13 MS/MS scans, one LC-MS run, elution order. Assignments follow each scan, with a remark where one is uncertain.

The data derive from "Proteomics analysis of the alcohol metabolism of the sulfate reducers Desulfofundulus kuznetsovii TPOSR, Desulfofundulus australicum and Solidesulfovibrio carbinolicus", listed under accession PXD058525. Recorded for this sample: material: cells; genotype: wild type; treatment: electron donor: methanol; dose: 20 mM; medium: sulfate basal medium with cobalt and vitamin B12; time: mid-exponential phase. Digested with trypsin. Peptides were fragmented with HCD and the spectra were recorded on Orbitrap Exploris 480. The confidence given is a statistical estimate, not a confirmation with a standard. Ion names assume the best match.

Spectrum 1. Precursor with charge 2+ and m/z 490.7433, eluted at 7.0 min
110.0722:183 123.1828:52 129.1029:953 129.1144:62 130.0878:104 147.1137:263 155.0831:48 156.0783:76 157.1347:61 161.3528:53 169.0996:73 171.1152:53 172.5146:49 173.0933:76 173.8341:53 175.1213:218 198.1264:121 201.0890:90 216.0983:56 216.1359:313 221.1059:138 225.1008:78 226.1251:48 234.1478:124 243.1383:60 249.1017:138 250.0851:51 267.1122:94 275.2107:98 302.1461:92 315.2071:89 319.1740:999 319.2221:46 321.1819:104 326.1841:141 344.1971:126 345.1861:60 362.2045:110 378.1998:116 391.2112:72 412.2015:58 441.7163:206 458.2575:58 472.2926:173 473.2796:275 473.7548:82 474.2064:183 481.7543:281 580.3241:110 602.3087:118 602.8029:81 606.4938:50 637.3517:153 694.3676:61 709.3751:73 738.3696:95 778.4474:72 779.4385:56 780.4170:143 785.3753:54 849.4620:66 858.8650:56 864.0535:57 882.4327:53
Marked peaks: none
Rank 1: no reliable match

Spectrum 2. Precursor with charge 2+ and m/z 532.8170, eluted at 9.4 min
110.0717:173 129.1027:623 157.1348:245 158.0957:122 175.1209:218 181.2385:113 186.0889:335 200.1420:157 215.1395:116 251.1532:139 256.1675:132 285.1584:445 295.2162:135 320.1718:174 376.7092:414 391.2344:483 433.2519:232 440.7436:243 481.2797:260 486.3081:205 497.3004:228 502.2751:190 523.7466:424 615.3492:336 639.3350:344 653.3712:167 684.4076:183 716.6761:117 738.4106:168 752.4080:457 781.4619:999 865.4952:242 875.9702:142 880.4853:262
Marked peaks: 175.1209 is y_1, 486.3081 is y_4, 615.3492 is y_5, 752.4080 is y_6, 376.7092 is y_6++, 865.4952 is y_7, 433.2519 is y_7++, 497.3004 is y_8++, 200.1420 is b_2, 158.0957 is y_1-NH3, 295.2162 is b_3-H2O, 110.0717 is imm(H)
Rank 1: AKLHETPLR, probability 95%
Mass error: +5.3 ppm
Order not fixed by the main ion series: T6-L8

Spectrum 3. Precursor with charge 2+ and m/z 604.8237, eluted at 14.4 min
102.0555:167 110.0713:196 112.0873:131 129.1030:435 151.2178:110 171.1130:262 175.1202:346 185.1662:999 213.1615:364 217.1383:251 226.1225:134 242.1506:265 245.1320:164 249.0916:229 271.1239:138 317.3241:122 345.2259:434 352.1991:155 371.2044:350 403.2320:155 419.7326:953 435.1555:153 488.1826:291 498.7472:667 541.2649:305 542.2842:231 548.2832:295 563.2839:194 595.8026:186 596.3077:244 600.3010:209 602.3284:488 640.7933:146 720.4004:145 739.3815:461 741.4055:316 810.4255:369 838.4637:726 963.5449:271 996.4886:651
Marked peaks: 175.1202 is y_1, 345.2259 is y_3, 602.3284 is y_6, 739.3815 is y_7, 810.4255 is y_8, 996.4886 is y_10, 498.7472 is y_10++, 548.2832 is y_11++, 213.1615 is b_2, 185.1662 is a_2, 596.3077 is p-NH3++, 171.1130 is internal GL, 102.0555 is imm(E), 110.0713 is imm(H), 112.0873 is imm(R-NH3)
Rank 1: LVGEAHAADGLR, probability 95%
Mass error: +1.6 ppm
Order not fixed by the main ion series: G3-E4, A7-D9, G10-L11

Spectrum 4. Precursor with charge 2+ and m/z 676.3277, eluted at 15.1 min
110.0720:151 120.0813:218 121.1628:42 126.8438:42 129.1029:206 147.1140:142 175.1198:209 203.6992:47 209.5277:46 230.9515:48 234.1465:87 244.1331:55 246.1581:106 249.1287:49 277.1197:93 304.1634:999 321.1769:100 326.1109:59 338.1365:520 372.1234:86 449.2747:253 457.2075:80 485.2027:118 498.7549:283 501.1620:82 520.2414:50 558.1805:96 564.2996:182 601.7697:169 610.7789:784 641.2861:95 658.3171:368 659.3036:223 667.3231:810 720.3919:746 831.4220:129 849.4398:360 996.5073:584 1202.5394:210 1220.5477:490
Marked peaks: none
Rank 1: no peptide assigned

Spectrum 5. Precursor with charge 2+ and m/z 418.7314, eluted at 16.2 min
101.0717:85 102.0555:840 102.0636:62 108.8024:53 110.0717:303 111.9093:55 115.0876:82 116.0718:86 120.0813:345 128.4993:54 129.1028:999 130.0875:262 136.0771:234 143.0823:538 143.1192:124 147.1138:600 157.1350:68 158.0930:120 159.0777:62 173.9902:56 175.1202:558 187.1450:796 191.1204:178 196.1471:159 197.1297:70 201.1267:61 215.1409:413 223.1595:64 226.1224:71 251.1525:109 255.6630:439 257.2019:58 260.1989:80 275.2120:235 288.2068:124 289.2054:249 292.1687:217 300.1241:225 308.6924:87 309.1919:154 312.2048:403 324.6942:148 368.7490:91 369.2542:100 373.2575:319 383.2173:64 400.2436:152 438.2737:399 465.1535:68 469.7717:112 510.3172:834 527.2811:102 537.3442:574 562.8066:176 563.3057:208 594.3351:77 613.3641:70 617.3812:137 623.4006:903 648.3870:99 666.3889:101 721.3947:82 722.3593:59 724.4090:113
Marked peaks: none
Rank 1: none found

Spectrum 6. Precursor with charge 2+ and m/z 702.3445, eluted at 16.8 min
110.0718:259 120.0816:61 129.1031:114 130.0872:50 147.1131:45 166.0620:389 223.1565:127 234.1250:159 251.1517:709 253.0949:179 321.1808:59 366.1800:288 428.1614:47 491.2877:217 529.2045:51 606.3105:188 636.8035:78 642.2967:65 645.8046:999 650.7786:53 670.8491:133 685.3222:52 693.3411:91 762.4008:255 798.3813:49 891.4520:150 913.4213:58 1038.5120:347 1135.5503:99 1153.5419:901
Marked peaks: none
Rank 1: unknown

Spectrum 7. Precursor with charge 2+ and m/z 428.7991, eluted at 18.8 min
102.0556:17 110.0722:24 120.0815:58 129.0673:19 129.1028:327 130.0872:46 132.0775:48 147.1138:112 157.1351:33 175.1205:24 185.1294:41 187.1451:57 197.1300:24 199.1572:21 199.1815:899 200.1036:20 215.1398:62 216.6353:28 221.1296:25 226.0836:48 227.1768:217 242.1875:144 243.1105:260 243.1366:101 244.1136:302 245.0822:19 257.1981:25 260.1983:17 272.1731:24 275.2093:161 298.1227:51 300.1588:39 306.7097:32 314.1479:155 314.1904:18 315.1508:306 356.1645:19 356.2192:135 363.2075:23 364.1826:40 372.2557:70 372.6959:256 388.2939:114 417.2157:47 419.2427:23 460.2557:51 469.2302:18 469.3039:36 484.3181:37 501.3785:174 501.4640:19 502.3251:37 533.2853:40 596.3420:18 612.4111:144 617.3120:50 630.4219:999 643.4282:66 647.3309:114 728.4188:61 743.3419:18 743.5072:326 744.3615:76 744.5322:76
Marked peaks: 147.1138 is y_1, 275.2093 is y_2, 388.2939 is y_3, 501.3785 is y_4, 630.4219 is y_5, 743.5072 is y_6, 372.2557 is y_6++, 227.1768 is b_2, 356.2192 is b_3, 469.3039 is b_4, 129.1028 is y_1-H2O, 130.0872 is y_1-NH3, 257.1981 is y_2-H2O, 612.4111 is y_5-H2O, 306.7097 is y_5-H2O++, 199.1815 is a_2, 215.1398 is internal IE-CO, 242.1875 is internal LK, 243.1366 is internal IE, 484.3181 is internal EILK, 102.0556 is imm(E)
Rank 1: LIEILKK, probability 95%
Mass error: +5.0 ppm
Order not fixed by the main ion series: none

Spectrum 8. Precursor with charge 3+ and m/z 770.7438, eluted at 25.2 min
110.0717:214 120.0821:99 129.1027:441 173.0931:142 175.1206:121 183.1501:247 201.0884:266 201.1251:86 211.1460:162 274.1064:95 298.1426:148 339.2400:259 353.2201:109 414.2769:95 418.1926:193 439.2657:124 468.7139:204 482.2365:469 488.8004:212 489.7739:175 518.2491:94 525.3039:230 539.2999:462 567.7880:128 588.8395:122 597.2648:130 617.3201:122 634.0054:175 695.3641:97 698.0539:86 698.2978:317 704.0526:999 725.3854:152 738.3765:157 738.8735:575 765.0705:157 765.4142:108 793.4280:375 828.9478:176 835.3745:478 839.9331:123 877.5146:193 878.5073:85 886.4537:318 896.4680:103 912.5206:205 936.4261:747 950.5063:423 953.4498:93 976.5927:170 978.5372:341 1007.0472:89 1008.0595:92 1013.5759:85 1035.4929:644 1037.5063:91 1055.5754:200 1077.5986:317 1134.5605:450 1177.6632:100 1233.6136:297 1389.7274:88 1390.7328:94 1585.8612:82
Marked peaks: none
Rank 1: no confident match

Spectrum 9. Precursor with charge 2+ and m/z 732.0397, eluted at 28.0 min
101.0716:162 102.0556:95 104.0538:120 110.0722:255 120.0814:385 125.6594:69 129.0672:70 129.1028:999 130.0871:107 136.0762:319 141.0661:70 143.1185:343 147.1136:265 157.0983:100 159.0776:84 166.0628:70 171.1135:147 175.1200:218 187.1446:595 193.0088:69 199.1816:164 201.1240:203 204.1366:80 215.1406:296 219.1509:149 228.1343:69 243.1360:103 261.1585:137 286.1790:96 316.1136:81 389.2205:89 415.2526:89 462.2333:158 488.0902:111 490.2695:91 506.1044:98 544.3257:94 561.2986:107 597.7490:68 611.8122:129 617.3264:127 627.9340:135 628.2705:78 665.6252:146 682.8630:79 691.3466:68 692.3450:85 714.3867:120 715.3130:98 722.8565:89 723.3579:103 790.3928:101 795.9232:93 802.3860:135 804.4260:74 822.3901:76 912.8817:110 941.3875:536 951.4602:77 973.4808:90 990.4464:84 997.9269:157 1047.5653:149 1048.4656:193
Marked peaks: none
Rank 1: no peptide assigned

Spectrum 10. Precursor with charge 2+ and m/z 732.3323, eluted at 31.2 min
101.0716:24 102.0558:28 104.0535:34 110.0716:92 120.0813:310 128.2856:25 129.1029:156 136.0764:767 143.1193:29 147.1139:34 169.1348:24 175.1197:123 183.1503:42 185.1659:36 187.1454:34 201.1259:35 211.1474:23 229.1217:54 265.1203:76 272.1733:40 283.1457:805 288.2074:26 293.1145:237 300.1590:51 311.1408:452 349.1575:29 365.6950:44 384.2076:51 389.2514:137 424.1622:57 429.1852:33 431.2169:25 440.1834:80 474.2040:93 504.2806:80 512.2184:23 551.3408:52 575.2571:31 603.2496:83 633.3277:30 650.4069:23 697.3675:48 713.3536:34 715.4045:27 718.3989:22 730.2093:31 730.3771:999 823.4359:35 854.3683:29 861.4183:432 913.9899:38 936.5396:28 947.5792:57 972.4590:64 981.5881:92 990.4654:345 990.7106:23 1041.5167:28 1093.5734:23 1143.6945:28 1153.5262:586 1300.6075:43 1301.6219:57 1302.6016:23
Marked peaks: none
Rank 1: not identified

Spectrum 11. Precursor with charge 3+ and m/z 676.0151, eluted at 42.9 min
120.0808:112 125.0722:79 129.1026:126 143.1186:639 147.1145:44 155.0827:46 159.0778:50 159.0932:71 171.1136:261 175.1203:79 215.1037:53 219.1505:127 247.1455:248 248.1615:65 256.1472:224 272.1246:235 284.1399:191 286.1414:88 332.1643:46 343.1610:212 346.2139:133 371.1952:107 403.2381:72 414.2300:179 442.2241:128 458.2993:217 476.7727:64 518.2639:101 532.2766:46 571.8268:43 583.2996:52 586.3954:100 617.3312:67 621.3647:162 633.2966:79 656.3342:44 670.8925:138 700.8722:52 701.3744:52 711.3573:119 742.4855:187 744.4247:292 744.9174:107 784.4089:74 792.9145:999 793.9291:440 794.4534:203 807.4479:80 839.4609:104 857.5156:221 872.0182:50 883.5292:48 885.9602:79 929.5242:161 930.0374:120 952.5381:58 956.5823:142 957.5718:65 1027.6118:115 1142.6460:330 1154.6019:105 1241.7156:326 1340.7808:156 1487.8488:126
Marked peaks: none
Rank 1: none found
Some peaks fit a peptide that may have been co-isolated: AVDGVVFVVDAVDGVKPLTK (3+, m/z 676.72): 147.1145 is y_1, 171.1136 is b_2, 248.1615 is y_2, 286.1414 is b_3, 343.1610 is b_4, 458.2993 is y_4, 586.3954 is y_5, 742.4855 is y_7, 956.5823 is y_9, 1027.6118 is y_10, 1142.6460 is y_11, 1241.7156 is y_12, 1340.7808 is y_13, 1487.8488 is y_14

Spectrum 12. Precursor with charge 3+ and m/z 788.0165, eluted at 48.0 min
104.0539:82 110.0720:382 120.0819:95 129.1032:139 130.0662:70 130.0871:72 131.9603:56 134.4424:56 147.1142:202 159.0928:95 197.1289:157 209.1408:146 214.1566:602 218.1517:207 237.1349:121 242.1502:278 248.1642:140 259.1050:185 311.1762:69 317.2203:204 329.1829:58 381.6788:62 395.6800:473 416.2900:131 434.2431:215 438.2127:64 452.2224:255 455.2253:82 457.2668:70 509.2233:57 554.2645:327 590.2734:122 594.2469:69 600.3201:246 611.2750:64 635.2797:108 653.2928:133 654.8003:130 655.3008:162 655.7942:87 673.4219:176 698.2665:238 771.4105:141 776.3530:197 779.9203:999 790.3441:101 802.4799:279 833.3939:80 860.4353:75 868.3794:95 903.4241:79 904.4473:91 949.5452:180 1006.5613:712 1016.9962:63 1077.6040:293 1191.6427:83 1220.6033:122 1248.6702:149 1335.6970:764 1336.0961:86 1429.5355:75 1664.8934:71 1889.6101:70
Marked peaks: none
Rank 1: no reliable match
Some peaks fit a peptide that may have been co-isolated: QISGNAGFEGSIVVAK (2+, m/z 788.92): 147.1142 is y_1, 218.1517 is y_2, 242.1502 is b_2, 317.2203 is y_3, 329.1829 is b_3, 416.2900 is y_4, 673.4219 is y_7, 1006.5613 is y_10, 1191.6427 is y_12, 1335.6970 is y_14

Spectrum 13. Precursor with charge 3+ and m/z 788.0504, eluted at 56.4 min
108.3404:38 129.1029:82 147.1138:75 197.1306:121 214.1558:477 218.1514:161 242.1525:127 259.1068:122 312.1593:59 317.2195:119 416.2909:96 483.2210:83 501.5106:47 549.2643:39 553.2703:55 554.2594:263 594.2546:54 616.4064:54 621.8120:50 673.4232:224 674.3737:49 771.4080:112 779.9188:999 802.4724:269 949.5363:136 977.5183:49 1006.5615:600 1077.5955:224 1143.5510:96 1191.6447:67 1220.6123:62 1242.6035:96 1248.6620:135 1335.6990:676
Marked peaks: none
Rank 1: none found
Some peaks fit a peptide that may have been co-isolated: QISGNAGFEGSIVVAK (2+, m/z 788.92): 147.1138 is y_1, 218.1514 is y_2, 317.2195 is y_3, 616.4064 is y_6, 673.4232 is y_7, 802.4724 is y_8, 949.5363 is y_9, 1006.5615 is y_10, 1077.5955 is y_11, 1191.6447 is y_12, 1248.6620 is y_13, 1335.6990 is y_14